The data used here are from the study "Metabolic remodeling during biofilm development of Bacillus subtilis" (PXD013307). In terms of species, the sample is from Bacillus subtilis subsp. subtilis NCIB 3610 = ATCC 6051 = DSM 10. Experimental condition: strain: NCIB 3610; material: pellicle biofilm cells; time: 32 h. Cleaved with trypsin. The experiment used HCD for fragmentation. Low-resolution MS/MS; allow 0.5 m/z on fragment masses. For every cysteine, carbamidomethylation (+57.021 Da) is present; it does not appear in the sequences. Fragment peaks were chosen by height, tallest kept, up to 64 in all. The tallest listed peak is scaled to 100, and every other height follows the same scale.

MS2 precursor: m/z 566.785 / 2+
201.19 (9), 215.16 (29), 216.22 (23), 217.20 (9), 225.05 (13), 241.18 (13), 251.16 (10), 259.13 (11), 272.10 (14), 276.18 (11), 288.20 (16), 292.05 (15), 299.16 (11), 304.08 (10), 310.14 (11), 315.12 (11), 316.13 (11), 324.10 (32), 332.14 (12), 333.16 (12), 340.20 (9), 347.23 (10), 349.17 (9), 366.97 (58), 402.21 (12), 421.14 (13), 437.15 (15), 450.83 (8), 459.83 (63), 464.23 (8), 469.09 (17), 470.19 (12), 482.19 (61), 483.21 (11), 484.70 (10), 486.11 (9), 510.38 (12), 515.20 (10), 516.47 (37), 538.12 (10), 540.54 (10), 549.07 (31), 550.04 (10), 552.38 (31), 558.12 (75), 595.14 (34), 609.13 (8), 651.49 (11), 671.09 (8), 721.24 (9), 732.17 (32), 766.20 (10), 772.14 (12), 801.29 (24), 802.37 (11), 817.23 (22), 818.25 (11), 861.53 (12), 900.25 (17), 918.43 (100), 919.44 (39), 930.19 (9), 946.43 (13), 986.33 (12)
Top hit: TIGEHLN[Deamidated]GYK
Confidence in the match: 99%
Formula: C50H77N13O17 | Calculated monoisotopic mass: 1131.5560 Da | Matched intensity: 53% | Order not shown by the fragments: none
Labelled peaks:
201.19 9 ?
215.16 29 b2
216.22 23 ?
217.20 9 ?
225.05 13 ?
241.18 13 ?
251.16 10 ?
259.13 11 ?
272.10 14 b3
276.18 11 ?
288.20 16 ?
292.05 15 y2-H2O
299.16 11 ?
304.08 10 ?
310.14 11 y2
315.12 11 ?
316.13 11 ?
324.10 32 ?
332.14 12 ?
333.16 12 ?
340.20 9 ?
347.23 10 ?
349.17 9 y3-H2O
366.97 58 y3 or y6++
402.21 12 ?
421.14 13 ?
437.15 15 ?
450.83 8 ?
459.83 63 y8++
464.23 8 y4-H2O
469.09 17 ?
470.19 12 ?
482.19 61 y4
483.21 11 y4 isotope
484.70 10 ?
486.11 9 ?
510.38 12 ?
515.20 10 ?
516.47 37 y9++
538.12 10 b5
540.54 10 ?
549.07 31 ?
550.04 10 ?
552.38 31 ?
558.12 75 parent-H2O++
595.14 34 y5
609.13 8 ?
651.49 11 b6
671.09 8 ?
721.24 9 ?
732.17 32 y6
766.20 10 b7
772.14 12 ?
801.29 24 ?
802.37 11 ?
817.23 22 ?
818.25 11 ?
861.53 12 y7
900.25 17 ?
918.43 100 y8
919.44 39 y8 isotope
930.19 9 ?
946.43 13 ?
986.33 12 b9